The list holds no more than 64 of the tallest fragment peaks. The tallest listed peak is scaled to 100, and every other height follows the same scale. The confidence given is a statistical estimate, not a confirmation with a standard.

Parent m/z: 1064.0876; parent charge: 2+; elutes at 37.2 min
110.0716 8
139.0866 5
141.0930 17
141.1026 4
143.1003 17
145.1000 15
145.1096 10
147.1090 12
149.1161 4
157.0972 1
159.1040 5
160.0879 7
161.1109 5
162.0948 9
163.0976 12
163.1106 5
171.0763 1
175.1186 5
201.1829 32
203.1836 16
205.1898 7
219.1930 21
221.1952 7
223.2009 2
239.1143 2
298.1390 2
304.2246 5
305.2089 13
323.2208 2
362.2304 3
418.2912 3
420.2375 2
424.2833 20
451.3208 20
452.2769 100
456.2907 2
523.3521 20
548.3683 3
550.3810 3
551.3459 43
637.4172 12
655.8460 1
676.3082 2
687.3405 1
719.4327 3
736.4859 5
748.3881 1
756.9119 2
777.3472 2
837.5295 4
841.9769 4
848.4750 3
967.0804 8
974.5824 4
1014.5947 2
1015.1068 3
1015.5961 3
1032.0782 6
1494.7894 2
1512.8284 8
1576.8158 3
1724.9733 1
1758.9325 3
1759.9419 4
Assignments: 110.0716 = imm. H, 239.1143 = internal-TH, 298.1390 = internal-PAE, 305.2089 = whole tag, 424.2833 = a1+, 451.3208 = y1+, 452.2769 = b1+, 523.3521 = a2+, 550.3810 = y2+, 551.3459 = b2+, 637.4172 = y3+, 687.3405 = b10-H2O++, 719.4327 = b4+, 736.4859 = y4+, 837.5295 = y5+, 848.4750 = b5+, 974.5824 = y6+, 1032.0782 = precursor-CH4SO++, 1512.8284 = y12-CH4SO+, 1576.8158 = y12+
Hits: {"[iTRAQ8plex]-FVPAEM[Oxidation]GTHTVSVK[iTRAQ8plex]": 0.99}
Modifications: an iTRAQ 8-plex tag on the N-terminus, oxidation on M6 and an iTRAQ 8-plex tag on K14
Formula: C81[13C]14H155N23[15N]2O27S
Calculated monoisotopic mass: 2126.1655 Da
Backbone bonds with an ion: 10 of 13
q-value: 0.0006
Protein's organism: Homo sapiens
Neutral mass: 2126.161 Da
Order not fixed by the main ion series: P3-A4, M6-T8

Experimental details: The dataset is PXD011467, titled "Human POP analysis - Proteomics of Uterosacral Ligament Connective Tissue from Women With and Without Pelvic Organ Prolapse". Sample from Homo sapiens. Recorded for this sample: material: uterosacral ligament connective tissue. Enzyme used for proteolysis: trypsin. Which instrument? Q Exactive.